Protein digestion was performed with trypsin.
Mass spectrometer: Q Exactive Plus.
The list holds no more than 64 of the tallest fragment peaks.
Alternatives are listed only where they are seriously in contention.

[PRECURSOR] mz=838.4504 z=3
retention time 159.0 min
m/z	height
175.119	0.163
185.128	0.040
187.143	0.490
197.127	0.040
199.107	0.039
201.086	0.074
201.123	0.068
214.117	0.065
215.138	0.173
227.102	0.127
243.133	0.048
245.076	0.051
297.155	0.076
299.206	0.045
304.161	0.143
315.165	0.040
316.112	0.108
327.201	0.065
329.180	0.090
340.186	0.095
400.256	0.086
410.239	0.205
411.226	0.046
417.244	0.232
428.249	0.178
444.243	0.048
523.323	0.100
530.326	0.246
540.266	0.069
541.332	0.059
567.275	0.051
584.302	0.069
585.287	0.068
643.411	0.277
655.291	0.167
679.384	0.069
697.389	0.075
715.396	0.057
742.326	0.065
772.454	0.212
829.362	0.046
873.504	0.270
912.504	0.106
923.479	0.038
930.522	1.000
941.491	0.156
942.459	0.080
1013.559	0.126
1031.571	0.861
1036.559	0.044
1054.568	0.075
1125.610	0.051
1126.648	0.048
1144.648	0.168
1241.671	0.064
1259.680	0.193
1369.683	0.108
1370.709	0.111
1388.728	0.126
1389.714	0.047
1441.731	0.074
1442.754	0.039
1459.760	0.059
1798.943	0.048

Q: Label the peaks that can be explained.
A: 175.12 [y1]; 185.13 [internal LA]; 187.14 [a2]; 197.13 [b2-H2O]; 199.11 [internal PE-CO]; 201.09 [internal AE]; 201.12 [internal IS]; 214.12 [internal GGV]; 215.14 [b2]; 227.10 [internal PE]; 243.13 [internal EL]; 245.08 [internal ED]; 304.16 [y2]; 316.11 [internal AED]; 327.20 [internal IGGV]; 329.18 [b4]; 340.19 [internal PEL]; 400.26 [a5]; 410.24 [b5-H2O]; 417.24 [y3]; 428.25 [b5]; 523.32 [b6-H2O]; 530.33 [y4]; 540.27 [internal PELAE]; 541.33 [b6]; 643.41 [y5]; 655.29 [internal PELAED]; 697.39 [b8-H2O]; 715.40 [b8]; 772.45 [y6]; 873.50 [y7]; 912.50 [y8-H2O]; 923.48 [b10-H2O]; 930.52 [y8]; 941.49 [b10]; 1013.56 [y9-H2O]; 1031.57 [y9]; 1036.56 [b11-H2O]; 1054.57 [b11]; 1125.61 [b12]; 1126.65 [y10-H2O]; 1144.65 [y10]; 1241.67 [y11-H2O]; 1259.68 [y11]; 1369.68 [b14]; 1370.71 [y12-H2O]; 1388.73 [y12]; 1459.76 [y13]; 1798.94 [y16]

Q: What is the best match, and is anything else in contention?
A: TIGGVISSPELAEDLTGTEILLER [99%]